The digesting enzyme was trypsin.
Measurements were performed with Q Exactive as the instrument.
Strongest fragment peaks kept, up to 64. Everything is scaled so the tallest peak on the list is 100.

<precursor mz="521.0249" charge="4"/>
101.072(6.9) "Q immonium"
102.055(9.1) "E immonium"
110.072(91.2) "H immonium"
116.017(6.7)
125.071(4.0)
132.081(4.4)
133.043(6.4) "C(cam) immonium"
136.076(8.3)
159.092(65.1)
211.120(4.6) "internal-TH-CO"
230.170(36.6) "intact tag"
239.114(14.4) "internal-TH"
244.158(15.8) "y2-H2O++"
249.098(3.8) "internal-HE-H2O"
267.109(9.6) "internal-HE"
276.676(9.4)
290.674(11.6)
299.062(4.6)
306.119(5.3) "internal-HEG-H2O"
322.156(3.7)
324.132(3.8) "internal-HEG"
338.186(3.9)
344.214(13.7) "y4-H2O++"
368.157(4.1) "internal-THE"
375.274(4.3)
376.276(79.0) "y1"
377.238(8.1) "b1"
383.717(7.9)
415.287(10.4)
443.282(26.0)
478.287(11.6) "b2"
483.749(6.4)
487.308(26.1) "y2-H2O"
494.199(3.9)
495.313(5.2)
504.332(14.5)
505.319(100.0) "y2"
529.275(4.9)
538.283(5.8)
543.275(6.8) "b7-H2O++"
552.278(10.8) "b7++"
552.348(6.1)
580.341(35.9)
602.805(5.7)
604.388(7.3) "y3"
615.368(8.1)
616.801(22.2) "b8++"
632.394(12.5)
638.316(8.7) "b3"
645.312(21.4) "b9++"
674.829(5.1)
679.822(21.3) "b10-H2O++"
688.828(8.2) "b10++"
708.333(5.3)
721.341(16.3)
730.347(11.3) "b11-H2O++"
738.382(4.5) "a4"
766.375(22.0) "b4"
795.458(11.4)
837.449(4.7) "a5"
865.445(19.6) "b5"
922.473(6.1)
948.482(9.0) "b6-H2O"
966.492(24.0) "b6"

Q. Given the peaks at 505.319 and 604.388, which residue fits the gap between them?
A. A residue mass of 99.068, that of valine (V), matches the observed gap of 99.069.

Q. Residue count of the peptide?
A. It contains 14 residues.

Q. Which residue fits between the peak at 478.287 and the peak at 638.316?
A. Observed 160.029, residue mass 160.031, matched to cysteine (C) with carbamidomethylation.

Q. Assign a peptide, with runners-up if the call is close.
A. [TMT6plex]-FTC[Carbamidomethyl]QVTHEGSTVEK[TMT6plex]
Match probability: 0.99

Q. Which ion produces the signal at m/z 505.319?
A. m/z 505.319 is assigned as y2, that is, the last 2 residues (EK), charge 1+.

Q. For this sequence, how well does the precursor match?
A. +1.9 ppm, based on a calculated m/z of 521.0239.

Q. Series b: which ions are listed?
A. b1, b2, b3, b4, b5, b6, b7, b8, b9 and b10.